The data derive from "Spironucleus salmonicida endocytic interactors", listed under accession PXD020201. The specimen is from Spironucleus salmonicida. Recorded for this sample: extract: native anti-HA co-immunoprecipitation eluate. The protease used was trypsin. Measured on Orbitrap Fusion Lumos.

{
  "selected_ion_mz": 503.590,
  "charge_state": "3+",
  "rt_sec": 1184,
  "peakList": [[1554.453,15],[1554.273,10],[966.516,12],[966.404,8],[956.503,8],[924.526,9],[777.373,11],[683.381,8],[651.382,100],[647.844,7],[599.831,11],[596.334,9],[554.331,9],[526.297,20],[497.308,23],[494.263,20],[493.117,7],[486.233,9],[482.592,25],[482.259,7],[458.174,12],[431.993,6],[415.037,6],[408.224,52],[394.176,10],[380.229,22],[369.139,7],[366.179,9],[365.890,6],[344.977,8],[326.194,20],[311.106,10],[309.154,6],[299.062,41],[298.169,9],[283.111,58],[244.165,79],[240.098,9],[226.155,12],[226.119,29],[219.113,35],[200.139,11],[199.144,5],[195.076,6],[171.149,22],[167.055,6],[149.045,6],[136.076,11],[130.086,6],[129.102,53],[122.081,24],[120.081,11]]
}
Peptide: M[Oxidation]YFASNKPGPGVPK (confidence 90%)
Modified residues: oxidation on M1; Neutral mass: 1507.748 Da
Peak assignments: 651.382 -> y7 | 244.165 -> y2 | 283.111 -> a2 | 129.102 -> y1-H2O | 408.224 -> int(PGPGV) | 219.113 -> int(FA) | 497.308 -> y5 | 380.229 -> int(KPGP) | 326.194 -> y7++ | 526.297 -> y11++ | 226.155 -> y2-H2O | 458.174 -> b3 | 120.081 -> immonium F | 136.076 -> immonium Y | 599.831 -> y12++ | 311.106 -> b2 | 394.176 -> b3-CH4SO | 554.331 -> y6 | 482.259 -> parent-CH4SO+++ | 130.086 -> y1-NH3 | 309.154 -> int(PGPG)